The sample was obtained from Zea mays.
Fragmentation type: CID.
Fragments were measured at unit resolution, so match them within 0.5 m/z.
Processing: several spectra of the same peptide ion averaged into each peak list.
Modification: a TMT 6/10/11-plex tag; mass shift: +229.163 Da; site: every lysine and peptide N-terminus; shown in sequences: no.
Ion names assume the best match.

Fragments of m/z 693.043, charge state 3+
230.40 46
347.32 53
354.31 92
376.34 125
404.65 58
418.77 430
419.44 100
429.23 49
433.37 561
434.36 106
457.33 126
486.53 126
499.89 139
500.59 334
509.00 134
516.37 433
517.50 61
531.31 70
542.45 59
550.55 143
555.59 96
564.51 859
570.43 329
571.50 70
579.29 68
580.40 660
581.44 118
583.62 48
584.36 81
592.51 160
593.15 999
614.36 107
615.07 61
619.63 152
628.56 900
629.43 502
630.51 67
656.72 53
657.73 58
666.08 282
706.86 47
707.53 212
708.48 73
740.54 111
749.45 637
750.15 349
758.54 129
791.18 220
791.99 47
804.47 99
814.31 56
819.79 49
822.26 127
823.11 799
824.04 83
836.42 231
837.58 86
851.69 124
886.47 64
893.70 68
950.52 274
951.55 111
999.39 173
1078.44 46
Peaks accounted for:
| m/z | ion |
|---|---|
| 376.34 | y1 +K |
| 433.37 | y2 +G |
| 580.40 | y3 +M[+15.9949] |
| 347.32 | y4(2+) +L |
| 950.52 | y7 +GAE |
| 457.33 | b2 +LN |
| 570.43 | b3 +I |
| 707.53 | b4 +H |
| 354.31 | b4(2+) |
| 836.42 | b5 +E |
| 418.77 | b5(2+) |
| 500.59 | b6(2+) +Y |
| 564.51 | b7(2+) +Q |
| 593.15 | b8(2+) +G |
| 628.56 | b9(2+) +A |
| 749.45 | b11(2+) +EL |
| 823.11 | b12(2+) +M[+15.9949] |
| 851.69 | b13(2+) +G |
| 804.47 | y5-H2O |
| 555.59 | b7-H2O(2+) |
| 740.54 | b11-H2O(2+) |
| 542.45 | a3 |
| 434.36 | y2 13C |
| 571.50 | b3 13C |
| 581.44 | y3 13C |
| 708.48 | b4 13C |
| 837.58 | b5 13C |
| 951.55 | y7 13C |
First choice: LNIHEYQGAELM[+15.9949]GK, probability 99%
Chemical formula: C86[13C]8H151N21[15N]2O27S; Explained intensity: 66%; Residues whose order the peaks leave open: L1-N2